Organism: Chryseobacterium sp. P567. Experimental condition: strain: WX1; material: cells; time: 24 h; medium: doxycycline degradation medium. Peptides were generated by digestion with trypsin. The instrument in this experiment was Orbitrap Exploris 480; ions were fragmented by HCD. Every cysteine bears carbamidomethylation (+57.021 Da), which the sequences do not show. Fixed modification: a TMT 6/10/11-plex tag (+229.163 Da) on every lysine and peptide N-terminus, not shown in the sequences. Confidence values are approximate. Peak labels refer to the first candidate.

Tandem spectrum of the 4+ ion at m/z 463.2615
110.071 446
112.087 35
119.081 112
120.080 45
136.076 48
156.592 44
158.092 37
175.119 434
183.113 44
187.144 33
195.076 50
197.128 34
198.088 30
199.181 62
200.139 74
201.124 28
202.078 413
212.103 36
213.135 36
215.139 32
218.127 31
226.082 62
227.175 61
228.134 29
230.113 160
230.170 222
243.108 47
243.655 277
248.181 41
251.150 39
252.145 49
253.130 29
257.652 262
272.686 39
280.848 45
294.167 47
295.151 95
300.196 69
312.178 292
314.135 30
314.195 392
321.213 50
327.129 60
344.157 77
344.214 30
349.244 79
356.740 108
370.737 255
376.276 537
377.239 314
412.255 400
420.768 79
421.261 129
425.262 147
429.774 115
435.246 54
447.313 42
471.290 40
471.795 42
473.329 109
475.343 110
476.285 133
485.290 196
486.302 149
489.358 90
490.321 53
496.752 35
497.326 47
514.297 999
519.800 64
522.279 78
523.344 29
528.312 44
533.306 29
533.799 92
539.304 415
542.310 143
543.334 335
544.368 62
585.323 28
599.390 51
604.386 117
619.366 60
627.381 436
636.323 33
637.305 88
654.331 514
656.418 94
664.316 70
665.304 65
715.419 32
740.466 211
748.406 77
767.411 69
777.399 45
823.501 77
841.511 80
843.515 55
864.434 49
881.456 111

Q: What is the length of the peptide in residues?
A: A total of 13 residues.

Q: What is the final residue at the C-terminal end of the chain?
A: Arginine, written R.

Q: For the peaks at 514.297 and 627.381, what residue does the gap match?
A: The interval measures 113.084 and matches leucine or isoleucine (L/I), residue mass 113.084.

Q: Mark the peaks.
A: y1 = 175.12; y2 = 312.18; y2^2 = 156.59; y3 = 425.26; y3^2 = 213.14; y4 = 539.30; y5 = 654.33; y6 = 767.41; y7 = 881.46; b1 = 377.24; b2 = 514.30; b2^2 = 257.65; b3 = 627.38; b3^2 = 314.20; b4 = 740.47; b4^2 = 370.74; b5 = 841.51; b5^2 = 421.26; b6^2 = 485.29; b7^2 = 542.31; y1-17 = 158.09; y2-18 = 294.17; y2-17 = 295.15; y4-17 = 522.28; y5-18 = 636.32; y5-17 = 637.31; y7-17 = 864.43; y8-17^2 = 496.75; b5-18 = 823.50; b5-18^2 = 412.26; b6-18^2 = 476.29; b7-18^2 = 533.31; b7-17^2 = 533.80; a1 = 349.24; a2 = 486.30; a3 = 599.39; internal IT-28 = 187.14; internal IT-18 = 197.13; internal LI-28 = 199.18; internal NI-28 = 200.14; internal TQ-18 = 212.10; internal IT = 215.14; internal LI = 227.18; internal NI = 228.13; internal TQ = 230.11; internal QN = 243.11; internal HL = 251.15; internal TQN = 344.16; imm H = 110.07; imm R-17 = 112.09; imm F = 120.08; intact tag = 230.17

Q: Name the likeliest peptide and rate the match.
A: FHLITQNIDNLHR
Est. probability: 0.99